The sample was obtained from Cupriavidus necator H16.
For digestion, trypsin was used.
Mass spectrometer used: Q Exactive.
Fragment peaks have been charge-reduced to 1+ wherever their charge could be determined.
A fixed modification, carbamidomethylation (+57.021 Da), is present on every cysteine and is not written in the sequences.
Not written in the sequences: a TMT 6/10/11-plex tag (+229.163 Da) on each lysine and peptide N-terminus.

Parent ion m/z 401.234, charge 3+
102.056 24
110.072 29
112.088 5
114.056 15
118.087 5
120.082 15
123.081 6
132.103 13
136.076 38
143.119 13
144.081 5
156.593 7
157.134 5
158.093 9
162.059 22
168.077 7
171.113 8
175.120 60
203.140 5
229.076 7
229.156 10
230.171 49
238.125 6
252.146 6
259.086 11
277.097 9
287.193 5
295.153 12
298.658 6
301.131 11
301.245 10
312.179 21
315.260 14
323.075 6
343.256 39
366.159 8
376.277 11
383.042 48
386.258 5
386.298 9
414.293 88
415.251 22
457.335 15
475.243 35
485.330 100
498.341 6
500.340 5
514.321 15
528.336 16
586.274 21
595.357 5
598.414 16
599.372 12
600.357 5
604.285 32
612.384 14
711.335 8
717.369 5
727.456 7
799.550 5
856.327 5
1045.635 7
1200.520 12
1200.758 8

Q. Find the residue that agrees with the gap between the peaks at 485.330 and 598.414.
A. The gap amounts to 113.084; the matching residue is leucine or isoleucine (L/I) at residue mass 113.084.

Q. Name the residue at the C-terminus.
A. It is arginine (R).

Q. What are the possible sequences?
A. LAALEYHR
Posterior probability: 0.99

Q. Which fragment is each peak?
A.
102.056  Imm-E
110.072  Imm-H
112.088  Imm-R-NH3
136.076  Imm-Y
156.593  y2^2
158.093  y1-NH3
175.120  y1
230.171  tag ion
238.125  y3^2
295.153  y2-NH3
301.131  internal YH
312.179  y2
315.260  a1
343.256  b1
386.298  a2
414.293  b2
457.335  a3
475.243  y3
485.330  b3
586.274  y4-H2O
598.414  b4
604.285  y4
717.369  y5
727.456  b5

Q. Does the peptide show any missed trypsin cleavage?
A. It has none.

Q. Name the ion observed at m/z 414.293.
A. Assignment for m/z 414.293: b2, i.e. the first 2 residues (LA), charge 1+.

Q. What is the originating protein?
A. Malic enzyme (NADP) (maeB, Q0KCX7), residues 23 to 30.

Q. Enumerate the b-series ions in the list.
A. b1, b2, b3, b4 and b5.